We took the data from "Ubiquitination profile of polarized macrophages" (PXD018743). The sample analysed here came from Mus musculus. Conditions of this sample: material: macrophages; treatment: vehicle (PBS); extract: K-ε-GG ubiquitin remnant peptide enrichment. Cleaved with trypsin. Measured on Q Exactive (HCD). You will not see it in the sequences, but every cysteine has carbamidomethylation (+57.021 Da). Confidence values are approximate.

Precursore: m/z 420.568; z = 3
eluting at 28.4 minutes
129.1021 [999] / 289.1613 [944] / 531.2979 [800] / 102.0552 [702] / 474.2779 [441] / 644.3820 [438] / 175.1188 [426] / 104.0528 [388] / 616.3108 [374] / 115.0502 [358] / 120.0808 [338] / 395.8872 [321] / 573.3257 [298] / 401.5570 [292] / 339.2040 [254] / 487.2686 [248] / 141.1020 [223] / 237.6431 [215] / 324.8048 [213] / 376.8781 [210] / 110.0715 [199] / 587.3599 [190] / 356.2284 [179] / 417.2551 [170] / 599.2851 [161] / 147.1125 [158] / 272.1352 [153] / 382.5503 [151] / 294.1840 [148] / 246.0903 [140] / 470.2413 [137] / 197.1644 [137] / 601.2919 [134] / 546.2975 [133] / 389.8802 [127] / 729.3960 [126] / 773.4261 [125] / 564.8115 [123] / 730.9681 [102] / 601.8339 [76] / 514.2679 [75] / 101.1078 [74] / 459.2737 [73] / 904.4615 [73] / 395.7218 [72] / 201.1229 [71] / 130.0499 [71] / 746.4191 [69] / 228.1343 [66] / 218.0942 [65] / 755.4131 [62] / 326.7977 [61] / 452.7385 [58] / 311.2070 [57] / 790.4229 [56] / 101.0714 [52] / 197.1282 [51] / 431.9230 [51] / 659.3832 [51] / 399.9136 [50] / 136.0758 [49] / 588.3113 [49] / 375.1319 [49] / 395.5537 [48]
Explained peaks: 175.1188: y1 +R; 289.1613: y2 +N; 531.2979: y3 +K[GG]; 644.3820: y4 +L; 773.4261: y5 +E; 904.4615: y6 +M; 452.7385: y6(2+); 356.2284: b3 +KIN; 487.2686: b4 +M; 616.3108: b5 +E; 729.3960: b6 +L; 272.1352: y2-NH3; 514.2679: y3-NH3; 755.4131: y5-H2O; 339.2040: b3-NH3; 470.2413: b4-NH3; 599.2851: b5-NH3; 101.1078: a1; 459.2737: a4; 375.1319: internal-NME; 102.0552: immonium E; 104.0528: immonium M
Proposed peptide: KINMELK[GG]NR
Estimated confidence: firm
Calculated monoisotopic mass: 1258.6816 Da
Organism: Mus musculus
Neutral mass: 1258.682 Da
Stretches of unproven order: K1-N3